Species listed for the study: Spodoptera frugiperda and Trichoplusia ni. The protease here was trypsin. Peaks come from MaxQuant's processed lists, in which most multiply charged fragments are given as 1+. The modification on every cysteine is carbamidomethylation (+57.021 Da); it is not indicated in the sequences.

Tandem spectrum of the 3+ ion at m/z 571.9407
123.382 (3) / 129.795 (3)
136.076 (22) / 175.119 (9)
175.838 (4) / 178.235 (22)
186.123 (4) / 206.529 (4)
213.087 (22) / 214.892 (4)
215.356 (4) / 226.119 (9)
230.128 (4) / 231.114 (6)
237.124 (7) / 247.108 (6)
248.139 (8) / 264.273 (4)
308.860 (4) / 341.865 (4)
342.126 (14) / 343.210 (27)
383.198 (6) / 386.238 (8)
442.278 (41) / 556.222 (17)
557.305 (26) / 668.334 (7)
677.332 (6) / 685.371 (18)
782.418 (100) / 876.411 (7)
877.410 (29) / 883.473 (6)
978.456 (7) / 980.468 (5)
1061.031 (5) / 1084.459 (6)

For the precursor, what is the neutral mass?
Result 1712.800 Da; calc: (m/z − 1.00728) × 3.

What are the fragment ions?
175.119 is y1; 343.210 is y3; 442.278 is y4; 557.305 is y5; 685.371 is y6; 782.418 is y7; 883.473 is y8; 668.334 is y6-17; 383.198 is y7-17^2; 248.139 is a2; 213.087 is int. PD; 226.119 is int. PQ; 556.222 is int. PDEVD

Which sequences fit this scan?
QFPDEVDTPQDVPAR
Certainty: 99%

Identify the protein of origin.
Pre-rRNA-processing protein TSR1 homolog (LOC118262148, A0A9R0E2N4, Spodoptera frugiperda), residues 473 to 487 (not unique: other genes encoding it, 2).